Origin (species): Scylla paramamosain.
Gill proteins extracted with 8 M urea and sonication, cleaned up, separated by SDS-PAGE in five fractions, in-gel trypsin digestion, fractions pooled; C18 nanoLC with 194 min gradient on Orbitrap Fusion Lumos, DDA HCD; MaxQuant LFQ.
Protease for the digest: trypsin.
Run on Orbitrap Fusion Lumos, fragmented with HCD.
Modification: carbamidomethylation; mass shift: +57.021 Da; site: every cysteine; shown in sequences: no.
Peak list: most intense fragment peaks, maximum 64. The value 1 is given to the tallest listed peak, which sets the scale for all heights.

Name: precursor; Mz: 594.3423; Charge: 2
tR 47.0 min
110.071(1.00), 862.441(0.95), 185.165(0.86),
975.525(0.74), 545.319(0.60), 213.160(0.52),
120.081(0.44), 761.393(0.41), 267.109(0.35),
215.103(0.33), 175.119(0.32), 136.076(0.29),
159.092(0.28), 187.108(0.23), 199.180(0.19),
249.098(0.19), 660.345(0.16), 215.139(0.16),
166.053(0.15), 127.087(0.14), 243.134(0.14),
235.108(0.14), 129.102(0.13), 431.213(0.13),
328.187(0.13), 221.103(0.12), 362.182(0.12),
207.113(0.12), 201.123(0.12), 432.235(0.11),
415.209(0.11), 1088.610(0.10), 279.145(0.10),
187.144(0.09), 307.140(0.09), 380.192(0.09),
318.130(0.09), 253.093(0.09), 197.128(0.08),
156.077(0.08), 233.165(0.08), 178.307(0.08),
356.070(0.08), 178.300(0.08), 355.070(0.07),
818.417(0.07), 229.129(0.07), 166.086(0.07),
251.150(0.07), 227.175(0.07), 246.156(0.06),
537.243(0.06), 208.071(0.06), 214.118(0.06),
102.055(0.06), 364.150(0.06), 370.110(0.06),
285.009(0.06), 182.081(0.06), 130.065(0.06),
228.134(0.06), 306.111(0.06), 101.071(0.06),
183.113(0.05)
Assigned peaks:
y1 +R 175.12
y2 +A 246.16
y3 +W 432.24
y4 +I 545.32
y5 +D 660.35
y6 +T 761.39
y7 +T 862.44
y8 +I 975.53
y9 +L 1088.61
b2 +VL 213.16
y2-NH3 229.13
y3-NH3 415.21
a2 185.17
internal IT-CO 187.14
internal IT-H2O 197.13
internal LI-CO 199.18
internal IT 215.14
internal LI 227.18
internal TTD 318.13
internal ITTD 431.21
W immonium 159.09
Match: VLITTDIWAR (confident)
Formula: C55H90N14O15; Theoretical neutral mass: 1186.6710 Da; Precursor error: -0.8 ppm; From protein: RNA helicase (O3P69_017463, A0AAW0TVV4); Residues: 304-313; Protein's organism: Scylla paramamosain; Precursor neutral mass: 1186.670 Da